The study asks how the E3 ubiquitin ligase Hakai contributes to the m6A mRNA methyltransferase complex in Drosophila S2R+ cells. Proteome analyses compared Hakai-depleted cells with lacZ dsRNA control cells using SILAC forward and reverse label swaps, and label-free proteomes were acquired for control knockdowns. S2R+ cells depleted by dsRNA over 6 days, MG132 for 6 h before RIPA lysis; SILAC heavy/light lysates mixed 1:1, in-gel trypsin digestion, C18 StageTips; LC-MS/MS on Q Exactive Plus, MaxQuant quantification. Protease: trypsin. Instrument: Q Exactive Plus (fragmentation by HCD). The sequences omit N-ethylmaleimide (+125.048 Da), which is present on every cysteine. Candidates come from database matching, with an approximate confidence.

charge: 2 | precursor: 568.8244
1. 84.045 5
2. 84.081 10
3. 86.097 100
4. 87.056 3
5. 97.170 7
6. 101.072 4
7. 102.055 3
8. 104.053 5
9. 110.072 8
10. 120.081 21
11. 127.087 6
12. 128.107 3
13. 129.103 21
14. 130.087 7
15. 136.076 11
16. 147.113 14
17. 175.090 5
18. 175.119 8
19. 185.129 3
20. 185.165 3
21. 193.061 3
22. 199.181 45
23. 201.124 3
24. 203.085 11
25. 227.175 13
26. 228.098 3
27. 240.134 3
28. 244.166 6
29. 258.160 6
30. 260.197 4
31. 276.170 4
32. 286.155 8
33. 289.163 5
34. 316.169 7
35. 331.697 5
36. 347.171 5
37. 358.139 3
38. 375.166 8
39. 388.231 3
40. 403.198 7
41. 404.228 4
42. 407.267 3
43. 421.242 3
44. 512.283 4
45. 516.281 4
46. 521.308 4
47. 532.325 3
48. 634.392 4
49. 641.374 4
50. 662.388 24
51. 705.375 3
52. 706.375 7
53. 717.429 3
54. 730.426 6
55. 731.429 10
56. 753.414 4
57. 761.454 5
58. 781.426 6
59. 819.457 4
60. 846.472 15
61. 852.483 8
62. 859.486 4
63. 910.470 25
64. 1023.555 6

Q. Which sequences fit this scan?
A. IIEM(ox)INFLK
Confidence: 0.99
Alternative assignments: none found

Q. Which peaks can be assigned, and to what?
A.
  86.097 imm. L/I
  199.181 a2
  910.470 y7
  120.081 imm. F
  129.103 y1-H2O
  846.472 y7-CH4SO
  147.113 y1
  227.175 b2
  84.081 imm. K-NH3
  130.087 y1-NH3
  781.426 y6
  1023.555 y8
  84.045 imm. E-H2O
  104.053 imm. M
  260.197 y2
  634.392 y5
  512.283 y8 2+
  521.308 y4
  102.055 imm. E
  407.267 y3
  87.056 imm. N
  717.429 y6-CH4SO
Apparently also in the isolation window: MALLAM(ox)VVGGR/2 at m/z 567.31, with y1 175.119, b2 203.085, y3 289.163, b3 316.169, y4 388.231, y7 705.375